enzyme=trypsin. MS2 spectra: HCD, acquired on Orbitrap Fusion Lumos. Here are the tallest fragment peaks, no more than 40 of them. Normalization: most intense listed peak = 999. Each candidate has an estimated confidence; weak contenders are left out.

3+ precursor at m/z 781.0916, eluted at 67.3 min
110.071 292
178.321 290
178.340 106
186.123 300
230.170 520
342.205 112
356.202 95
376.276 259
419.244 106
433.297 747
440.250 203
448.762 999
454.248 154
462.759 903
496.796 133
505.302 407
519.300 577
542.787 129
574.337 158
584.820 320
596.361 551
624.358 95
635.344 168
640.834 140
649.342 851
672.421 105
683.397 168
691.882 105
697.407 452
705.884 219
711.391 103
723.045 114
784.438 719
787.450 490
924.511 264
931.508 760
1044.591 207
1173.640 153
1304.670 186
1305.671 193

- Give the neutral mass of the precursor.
  2340.253 Da, obtained as 3 × (m/z − 1.00728).

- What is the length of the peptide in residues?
  16 amino acid residues.

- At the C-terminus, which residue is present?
  Lysine, K.

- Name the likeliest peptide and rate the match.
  {"NVTK[TMT6plex]DHIMEIFSTYGK[TMT6plex]": 0.99}

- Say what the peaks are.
    462.759 b6^2
  649.342 b9^2
  931.508 y6
  433.297 y2
  784.438 y5
  519.300 b7^2
  596.361 y3
  230.170 whole tag
  787.450 b5
  697.407 y4
  584.820 b8^2
  186.123 a2
  110.071 Imm-H
  924.511 b6
  376.276 y1
  705.884 b10^2
  1044.591 y7
  1305.671 y9 13C
  1304.670 y9
  574.337 internal-TK[TMT6plex]D
  454.248 b6-17^2
  1173.640 y8
  640.834 b9-17^2
  672.421 b4

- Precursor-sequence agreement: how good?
  Calculation gives m/z 781.0924, hence an error of -1.0 ppm.